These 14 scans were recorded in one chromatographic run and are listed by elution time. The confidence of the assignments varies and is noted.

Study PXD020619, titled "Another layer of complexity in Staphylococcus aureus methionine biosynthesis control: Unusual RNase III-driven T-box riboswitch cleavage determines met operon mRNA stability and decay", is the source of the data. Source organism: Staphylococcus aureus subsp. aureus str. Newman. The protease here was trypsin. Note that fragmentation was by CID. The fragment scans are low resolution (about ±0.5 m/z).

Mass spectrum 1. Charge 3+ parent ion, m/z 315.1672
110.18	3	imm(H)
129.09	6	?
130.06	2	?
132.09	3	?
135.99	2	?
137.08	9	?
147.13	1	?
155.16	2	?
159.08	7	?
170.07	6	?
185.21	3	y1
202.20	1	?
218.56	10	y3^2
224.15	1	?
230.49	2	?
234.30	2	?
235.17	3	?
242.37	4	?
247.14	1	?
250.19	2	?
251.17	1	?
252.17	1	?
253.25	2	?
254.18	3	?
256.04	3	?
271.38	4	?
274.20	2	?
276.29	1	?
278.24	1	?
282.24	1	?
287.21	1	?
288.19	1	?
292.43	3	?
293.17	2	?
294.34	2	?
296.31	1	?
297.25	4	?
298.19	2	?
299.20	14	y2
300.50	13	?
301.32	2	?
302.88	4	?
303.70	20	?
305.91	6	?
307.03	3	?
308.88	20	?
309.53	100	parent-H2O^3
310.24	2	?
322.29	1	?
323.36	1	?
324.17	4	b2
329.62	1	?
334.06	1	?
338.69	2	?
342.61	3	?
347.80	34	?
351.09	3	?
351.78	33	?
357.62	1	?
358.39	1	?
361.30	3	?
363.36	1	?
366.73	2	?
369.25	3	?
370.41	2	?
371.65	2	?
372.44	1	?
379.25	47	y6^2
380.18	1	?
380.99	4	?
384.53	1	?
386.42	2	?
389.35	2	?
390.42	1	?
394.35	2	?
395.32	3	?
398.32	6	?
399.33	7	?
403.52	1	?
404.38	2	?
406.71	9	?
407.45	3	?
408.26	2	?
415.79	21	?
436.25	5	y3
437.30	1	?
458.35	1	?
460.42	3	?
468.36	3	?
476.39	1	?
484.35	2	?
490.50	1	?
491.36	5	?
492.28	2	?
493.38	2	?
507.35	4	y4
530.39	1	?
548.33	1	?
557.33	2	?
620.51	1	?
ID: WHLAHNR[+10.0083] [99%]

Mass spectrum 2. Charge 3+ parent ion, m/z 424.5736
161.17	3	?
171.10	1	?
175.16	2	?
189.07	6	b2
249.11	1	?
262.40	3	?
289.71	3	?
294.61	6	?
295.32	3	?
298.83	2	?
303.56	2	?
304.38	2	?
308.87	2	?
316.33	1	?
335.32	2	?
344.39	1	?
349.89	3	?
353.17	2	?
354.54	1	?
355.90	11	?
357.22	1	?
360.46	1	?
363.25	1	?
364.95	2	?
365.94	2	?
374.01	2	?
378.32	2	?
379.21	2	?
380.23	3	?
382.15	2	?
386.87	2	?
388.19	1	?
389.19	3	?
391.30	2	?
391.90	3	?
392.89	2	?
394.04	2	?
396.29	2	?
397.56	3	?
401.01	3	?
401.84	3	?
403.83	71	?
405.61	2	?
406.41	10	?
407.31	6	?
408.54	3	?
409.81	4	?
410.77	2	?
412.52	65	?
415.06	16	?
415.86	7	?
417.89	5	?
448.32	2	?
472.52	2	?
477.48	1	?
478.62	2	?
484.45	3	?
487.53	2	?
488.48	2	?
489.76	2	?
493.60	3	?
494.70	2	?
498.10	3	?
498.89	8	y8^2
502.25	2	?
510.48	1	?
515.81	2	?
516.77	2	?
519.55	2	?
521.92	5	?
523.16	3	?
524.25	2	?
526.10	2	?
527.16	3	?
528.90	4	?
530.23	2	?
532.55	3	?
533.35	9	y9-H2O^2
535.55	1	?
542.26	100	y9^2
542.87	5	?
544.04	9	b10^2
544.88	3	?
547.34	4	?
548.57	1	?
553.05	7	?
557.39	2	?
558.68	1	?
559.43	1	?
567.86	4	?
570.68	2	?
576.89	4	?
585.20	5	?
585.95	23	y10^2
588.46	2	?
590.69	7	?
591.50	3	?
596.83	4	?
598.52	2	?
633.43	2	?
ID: TSSTLIAYNK[+8.0142]R[+10.0083] [99%]

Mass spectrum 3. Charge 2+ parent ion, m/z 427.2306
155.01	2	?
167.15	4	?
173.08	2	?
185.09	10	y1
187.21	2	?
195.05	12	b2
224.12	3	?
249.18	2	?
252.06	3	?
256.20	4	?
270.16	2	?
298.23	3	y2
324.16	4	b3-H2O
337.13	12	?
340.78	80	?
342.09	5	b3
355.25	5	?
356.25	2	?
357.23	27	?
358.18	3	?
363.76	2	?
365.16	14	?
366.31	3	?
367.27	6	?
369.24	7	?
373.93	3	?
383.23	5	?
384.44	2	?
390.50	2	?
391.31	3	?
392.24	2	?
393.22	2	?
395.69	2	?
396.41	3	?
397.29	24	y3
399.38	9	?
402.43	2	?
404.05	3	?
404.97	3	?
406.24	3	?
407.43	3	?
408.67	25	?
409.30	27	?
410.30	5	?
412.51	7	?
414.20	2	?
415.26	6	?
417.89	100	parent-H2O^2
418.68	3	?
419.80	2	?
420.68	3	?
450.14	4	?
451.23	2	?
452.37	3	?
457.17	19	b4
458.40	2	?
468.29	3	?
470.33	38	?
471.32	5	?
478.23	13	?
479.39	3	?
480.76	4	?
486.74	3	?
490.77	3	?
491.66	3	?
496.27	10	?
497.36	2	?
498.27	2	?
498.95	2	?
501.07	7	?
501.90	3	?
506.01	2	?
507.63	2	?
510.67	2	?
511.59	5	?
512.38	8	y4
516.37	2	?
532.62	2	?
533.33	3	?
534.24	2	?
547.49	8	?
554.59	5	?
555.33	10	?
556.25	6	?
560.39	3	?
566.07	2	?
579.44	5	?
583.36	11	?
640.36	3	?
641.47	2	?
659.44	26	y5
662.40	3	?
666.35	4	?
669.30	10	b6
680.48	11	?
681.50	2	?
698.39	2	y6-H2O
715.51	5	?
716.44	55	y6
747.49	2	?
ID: HGFDVIR[+10.0083] [99%]

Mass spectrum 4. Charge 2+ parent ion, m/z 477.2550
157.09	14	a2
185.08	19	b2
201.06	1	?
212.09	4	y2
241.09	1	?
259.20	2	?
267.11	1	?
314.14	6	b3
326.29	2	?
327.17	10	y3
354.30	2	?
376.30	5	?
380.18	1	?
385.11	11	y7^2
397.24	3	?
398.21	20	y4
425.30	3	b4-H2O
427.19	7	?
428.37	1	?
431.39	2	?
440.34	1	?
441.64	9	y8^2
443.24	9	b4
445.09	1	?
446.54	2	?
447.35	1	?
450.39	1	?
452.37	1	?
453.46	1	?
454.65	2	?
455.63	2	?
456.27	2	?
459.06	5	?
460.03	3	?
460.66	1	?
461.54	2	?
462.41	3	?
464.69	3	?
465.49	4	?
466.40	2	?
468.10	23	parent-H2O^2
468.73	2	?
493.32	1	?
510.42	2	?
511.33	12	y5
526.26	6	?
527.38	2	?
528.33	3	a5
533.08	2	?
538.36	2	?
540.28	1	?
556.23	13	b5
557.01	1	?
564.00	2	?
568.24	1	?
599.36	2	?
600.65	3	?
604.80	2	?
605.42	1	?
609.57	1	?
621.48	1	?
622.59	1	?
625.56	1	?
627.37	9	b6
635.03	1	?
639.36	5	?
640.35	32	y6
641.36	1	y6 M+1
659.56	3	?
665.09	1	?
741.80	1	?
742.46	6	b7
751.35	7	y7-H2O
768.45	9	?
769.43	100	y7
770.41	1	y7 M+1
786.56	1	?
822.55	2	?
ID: ALEEIADGK[+8.0142] [99%]

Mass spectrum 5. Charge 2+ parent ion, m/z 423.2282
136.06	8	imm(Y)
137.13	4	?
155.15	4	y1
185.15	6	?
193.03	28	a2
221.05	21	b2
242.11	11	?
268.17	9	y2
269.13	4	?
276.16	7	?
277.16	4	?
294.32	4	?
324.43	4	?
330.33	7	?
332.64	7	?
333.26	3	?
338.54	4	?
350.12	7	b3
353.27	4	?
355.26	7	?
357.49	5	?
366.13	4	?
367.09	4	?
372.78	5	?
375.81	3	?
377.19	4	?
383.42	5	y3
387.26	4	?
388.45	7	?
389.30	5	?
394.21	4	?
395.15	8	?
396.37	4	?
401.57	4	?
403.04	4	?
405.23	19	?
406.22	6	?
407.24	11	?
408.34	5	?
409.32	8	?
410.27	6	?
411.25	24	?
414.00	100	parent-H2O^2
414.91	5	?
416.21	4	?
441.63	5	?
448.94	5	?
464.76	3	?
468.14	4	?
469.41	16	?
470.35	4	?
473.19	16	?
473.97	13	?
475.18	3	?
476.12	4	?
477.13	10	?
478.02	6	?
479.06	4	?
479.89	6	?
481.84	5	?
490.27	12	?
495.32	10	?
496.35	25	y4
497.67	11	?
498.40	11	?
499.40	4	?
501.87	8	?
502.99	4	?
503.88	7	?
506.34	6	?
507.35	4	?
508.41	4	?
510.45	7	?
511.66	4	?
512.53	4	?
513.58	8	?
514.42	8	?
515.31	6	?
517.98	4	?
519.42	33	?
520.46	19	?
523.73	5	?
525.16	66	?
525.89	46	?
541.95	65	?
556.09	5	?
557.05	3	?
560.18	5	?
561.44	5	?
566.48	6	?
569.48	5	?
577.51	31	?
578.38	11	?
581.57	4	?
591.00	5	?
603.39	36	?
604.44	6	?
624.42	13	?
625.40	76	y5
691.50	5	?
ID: GYELDIK[+8.0142] [99%]

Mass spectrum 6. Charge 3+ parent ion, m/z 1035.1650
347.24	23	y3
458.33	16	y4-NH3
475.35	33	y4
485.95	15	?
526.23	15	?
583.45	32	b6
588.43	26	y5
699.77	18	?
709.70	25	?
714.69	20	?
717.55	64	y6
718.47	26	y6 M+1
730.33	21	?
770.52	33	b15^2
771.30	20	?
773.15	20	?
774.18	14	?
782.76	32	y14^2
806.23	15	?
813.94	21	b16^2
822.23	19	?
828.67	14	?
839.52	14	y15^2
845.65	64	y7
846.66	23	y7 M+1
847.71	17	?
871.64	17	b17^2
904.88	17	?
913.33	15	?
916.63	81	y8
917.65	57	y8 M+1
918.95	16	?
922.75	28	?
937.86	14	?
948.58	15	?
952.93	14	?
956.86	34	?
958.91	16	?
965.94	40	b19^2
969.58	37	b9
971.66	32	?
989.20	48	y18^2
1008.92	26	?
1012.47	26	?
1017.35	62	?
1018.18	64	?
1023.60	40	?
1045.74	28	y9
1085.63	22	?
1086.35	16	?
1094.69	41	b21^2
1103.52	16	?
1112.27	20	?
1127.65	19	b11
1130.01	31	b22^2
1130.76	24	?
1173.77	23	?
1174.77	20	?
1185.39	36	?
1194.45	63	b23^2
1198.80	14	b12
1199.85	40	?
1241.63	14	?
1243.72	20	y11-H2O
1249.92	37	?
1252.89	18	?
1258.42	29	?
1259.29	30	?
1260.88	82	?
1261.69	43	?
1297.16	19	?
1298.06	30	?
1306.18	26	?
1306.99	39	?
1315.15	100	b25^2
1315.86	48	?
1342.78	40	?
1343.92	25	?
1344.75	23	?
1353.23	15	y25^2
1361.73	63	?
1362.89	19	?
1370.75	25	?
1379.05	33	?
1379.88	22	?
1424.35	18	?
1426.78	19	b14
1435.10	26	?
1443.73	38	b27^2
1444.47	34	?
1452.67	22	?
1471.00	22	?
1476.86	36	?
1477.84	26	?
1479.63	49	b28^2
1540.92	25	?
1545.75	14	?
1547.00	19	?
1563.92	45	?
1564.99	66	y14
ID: AQQAAIKEEASANNLSDTSQ[+0.9840]EAQEIQEAK [25%] / AQQAAIKEEASAN[+0.9840]NLSDTSQEAQEIQEAK [25%] / AQQAAIKEEASANN[+0.9840]LSDTSQEAQEIQEAK [15%]

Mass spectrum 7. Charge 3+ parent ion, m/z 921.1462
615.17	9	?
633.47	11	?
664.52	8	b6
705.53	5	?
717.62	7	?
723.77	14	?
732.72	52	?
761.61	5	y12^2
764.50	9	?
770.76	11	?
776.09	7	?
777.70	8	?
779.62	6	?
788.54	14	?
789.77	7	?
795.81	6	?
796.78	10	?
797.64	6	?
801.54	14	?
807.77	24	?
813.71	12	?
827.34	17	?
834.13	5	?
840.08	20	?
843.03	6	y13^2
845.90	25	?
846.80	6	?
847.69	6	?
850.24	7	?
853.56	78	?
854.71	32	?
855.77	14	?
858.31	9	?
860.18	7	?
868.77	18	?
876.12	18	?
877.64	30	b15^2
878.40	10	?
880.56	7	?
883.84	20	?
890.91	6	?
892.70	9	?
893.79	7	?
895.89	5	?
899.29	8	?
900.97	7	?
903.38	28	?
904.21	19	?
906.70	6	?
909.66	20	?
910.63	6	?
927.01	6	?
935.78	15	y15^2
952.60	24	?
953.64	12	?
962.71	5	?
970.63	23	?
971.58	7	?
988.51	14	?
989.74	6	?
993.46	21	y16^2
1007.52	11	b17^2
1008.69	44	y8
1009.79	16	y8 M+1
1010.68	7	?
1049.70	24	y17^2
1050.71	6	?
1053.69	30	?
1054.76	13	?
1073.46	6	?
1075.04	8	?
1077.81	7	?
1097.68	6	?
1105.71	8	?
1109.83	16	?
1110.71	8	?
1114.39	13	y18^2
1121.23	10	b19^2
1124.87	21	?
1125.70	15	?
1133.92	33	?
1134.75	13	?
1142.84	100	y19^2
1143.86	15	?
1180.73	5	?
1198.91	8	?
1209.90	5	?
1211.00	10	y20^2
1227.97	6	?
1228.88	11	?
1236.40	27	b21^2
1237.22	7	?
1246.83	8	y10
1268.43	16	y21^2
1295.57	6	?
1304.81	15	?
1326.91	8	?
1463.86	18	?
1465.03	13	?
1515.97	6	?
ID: LLDK[+8.0142]GEIDANYFQHTPYLNTEK[+8.0142]K[+8.0142] [99%]

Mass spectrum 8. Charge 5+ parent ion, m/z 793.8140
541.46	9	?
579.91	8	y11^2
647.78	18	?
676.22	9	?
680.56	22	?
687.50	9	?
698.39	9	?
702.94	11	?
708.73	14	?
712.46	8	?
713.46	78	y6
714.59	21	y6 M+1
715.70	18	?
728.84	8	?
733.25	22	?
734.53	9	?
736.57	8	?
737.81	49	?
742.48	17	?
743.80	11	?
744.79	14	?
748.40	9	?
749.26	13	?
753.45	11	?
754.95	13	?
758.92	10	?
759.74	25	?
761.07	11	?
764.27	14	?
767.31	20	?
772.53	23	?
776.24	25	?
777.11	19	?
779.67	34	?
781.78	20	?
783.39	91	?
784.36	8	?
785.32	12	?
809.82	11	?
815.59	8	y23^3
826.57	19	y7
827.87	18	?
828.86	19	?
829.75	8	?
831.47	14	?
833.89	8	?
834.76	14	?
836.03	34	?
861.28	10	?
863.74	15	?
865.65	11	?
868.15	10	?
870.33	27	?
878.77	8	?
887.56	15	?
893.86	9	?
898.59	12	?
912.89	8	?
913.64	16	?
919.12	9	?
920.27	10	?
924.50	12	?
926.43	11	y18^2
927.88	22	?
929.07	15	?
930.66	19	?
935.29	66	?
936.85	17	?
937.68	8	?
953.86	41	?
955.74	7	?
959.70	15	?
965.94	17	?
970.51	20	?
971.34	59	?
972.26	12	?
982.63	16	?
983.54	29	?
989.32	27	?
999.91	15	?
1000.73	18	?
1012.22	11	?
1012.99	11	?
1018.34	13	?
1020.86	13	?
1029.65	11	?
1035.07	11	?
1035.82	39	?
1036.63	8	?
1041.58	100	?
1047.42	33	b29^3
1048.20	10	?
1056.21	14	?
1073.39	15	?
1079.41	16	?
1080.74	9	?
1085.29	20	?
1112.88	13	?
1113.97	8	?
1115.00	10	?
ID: EVFIHLTDK[+8.0142]SETIR[+10.0083]PELSNASDK[+8.0142]VASASSLSQDEVK[+8.0142] [55%]

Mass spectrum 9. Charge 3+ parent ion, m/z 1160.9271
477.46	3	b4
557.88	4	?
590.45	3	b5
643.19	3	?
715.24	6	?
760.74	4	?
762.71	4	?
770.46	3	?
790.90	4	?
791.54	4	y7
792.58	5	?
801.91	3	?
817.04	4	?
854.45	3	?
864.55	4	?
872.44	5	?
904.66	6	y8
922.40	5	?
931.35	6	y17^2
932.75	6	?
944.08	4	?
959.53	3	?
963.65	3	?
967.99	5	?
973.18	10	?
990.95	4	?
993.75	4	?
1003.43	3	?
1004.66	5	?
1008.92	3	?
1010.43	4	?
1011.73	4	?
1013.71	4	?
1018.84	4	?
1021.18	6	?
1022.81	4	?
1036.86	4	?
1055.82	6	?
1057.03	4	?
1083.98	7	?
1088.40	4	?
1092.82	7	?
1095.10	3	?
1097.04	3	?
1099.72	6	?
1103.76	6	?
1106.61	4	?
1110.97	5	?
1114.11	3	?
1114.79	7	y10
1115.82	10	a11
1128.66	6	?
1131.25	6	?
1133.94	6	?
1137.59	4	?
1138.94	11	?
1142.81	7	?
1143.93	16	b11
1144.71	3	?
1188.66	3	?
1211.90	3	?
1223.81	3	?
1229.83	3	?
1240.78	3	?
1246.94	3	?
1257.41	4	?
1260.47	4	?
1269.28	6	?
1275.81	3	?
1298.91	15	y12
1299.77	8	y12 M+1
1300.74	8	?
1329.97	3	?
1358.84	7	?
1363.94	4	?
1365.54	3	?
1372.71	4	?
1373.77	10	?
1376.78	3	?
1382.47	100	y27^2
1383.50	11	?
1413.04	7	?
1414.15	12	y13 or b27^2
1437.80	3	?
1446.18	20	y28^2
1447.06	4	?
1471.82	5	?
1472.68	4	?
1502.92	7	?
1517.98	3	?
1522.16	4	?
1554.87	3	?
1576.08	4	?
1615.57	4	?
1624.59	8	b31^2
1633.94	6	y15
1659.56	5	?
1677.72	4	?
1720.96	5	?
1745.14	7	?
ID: ALEYLKPGASITTTSSVQGYN[+0.9840]PSPILHDYAASK [25%] / ALEYLKPGASITTTSSVQ[+0.9840]GYNPSPILHDYAASK [25%]

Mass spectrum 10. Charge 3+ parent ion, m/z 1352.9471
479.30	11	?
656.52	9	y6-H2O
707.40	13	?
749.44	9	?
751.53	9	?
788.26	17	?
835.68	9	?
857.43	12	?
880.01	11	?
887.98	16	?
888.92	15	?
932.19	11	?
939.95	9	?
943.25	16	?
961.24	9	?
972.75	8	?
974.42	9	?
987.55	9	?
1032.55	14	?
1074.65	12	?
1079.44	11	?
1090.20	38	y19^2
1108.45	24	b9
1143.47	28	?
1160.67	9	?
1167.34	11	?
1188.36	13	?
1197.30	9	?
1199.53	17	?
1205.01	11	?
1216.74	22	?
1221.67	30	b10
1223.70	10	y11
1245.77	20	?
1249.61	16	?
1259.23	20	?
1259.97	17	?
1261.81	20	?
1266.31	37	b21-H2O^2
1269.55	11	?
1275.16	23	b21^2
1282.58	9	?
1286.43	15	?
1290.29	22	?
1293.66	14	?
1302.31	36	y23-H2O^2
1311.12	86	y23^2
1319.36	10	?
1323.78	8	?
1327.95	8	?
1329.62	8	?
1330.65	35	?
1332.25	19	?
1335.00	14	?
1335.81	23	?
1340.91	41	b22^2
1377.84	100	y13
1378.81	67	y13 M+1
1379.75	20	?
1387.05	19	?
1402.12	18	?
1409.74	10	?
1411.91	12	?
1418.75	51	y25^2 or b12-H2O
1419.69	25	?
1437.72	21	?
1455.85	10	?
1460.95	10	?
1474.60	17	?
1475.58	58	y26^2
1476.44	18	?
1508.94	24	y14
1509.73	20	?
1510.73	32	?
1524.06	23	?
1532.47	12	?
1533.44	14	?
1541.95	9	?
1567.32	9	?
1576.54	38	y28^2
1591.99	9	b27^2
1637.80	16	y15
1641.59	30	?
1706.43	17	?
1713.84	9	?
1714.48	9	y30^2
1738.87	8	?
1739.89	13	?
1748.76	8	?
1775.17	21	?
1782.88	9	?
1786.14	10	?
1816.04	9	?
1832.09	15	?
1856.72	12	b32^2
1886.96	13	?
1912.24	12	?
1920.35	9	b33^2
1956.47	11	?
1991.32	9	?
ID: TYYSDFESDIKSPN[+0.9840]TEIYQHEMPGGQYSNLSQQAK [85%]

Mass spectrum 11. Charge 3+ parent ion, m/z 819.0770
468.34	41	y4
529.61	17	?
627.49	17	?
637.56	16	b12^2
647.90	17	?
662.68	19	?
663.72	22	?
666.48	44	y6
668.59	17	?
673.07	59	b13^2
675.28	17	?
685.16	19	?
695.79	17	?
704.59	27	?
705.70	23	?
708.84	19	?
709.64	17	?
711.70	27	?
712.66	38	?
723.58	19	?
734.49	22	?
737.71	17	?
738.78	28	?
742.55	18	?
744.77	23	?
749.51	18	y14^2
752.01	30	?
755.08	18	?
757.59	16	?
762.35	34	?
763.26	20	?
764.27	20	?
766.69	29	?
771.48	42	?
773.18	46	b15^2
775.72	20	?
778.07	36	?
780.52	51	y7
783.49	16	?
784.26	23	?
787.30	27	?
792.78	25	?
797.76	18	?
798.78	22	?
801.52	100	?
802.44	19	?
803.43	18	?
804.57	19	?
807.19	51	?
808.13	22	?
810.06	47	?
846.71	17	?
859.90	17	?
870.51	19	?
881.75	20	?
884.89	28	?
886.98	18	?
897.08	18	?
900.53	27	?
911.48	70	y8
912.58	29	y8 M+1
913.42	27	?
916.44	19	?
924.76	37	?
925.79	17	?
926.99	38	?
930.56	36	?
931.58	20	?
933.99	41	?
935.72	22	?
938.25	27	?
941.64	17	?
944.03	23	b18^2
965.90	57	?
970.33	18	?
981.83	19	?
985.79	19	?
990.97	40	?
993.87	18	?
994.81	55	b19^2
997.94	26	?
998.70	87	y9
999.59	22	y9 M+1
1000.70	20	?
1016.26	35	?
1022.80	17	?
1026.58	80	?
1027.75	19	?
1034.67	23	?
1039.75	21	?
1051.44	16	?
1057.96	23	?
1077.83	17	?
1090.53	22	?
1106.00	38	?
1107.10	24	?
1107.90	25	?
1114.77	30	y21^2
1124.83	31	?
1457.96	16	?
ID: VQSSTLNEVVTDAISMNPTPTDK[+8.0142] [90%]

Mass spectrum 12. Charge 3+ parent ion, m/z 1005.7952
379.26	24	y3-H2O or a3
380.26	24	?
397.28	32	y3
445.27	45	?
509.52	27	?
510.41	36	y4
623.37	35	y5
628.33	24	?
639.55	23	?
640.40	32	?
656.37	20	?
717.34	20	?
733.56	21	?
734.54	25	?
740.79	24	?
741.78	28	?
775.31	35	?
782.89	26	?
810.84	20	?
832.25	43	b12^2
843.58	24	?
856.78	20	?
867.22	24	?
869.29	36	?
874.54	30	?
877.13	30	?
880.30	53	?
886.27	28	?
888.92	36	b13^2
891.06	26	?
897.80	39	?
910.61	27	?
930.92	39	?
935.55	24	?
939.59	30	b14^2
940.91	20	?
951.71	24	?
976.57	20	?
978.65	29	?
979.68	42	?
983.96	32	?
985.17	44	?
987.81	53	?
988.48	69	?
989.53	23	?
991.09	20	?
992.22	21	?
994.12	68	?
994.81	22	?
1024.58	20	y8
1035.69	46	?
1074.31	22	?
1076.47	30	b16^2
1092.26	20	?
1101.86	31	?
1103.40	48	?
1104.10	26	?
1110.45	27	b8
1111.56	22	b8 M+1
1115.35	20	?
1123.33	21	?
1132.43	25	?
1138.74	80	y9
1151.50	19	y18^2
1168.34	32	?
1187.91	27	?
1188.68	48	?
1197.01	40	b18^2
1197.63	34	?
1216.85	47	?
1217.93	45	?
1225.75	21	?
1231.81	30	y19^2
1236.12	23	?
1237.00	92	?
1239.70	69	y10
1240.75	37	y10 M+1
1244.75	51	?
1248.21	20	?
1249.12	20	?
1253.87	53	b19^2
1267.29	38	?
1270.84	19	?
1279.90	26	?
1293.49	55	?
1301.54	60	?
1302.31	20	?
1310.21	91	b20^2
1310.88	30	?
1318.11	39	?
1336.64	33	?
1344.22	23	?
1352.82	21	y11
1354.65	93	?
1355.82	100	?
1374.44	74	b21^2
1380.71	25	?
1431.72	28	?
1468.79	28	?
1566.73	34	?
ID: ENYFC[+57.0215]DR[+10.0083]DYQDFLTNC[+57.0215]QILIQNK[+8.0142] [99%]

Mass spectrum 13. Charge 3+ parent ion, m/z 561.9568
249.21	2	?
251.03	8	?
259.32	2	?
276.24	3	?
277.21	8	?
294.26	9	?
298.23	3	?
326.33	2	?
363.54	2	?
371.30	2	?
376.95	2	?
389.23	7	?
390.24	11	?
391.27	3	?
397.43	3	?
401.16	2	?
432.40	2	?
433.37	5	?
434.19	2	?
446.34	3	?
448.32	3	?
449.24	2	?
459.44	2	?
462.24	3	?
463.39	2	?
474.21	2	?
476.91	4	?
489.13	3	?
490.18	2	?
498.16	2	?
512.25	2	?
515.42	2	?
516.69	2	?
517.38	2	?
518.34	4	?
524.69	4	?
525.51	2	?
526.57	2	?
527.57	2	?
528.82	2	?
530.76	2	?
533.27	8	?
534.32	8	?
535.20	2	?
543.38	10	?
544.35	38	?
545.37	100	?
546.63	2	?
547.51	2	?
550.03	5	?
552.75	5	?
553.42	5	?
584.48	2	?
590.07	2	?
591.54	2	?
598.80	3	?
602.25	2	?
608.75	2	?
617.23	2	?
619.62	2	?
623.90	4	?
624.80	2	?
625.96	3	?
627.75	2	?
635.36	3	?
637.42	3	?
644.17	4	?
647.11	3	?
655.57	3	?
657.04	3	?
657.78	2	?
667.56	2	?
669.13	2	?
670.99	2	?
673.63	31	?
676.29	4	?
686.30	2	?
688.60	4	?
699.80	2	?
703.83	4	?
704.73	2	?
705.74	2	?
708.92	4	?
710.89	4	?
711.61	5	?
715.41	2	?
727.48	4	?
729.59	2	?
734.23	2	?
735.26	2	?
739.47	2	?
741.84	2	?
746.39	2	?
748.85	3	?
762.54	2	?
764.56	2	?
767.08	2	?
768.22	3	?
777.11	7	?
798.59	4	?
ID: unidentified

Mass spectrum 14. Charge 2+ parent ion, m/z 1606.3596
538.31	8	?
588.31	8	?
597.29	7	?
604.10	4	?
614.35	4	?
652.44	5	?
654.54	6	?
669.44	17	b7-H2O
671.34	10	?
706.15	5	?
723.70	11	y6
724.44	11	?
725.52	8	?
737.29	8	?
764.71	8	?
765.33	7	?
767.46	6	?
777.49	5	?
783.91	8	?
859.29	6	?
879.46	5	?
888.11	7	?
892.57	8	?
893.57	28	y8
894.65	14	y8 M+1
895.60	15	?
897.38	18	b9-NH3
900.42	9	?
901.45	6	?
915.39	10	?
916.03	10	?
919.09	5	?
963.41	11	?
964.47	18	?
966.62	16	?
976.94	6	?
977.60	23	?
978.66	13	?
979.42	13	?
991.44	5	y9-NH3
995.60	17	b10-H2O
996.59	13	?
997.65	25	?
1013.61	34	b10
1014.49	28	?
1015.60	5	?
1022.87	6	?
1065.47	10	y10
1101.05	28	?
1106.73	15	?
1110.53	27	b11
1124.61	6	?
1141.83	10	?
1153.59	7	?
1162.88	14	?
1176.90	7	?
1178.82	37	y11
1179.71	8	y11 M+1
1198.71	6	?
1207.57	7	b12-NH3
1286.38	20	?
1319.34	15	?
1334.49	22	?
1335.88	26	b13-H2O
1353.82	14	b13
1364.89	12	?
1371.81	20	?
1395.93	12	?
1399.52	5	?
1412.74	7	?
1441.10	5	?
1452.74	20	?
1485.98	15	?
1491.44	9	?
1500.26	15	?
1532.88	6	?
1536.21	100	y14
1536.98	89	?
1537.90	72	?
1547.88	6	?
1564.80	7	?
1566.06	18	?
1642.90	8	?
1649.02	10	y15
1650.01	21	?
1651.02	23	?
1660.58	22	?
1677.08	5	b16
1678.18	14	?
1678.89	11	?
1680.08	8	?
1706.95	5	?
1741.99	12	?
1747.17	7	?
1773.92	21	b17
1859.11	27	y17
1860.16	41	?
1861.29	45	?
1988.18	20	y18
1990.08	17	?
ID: ITQGTEGLNVPNEPIIPFIIGDGIGPDIWK[+8.0142] [80%]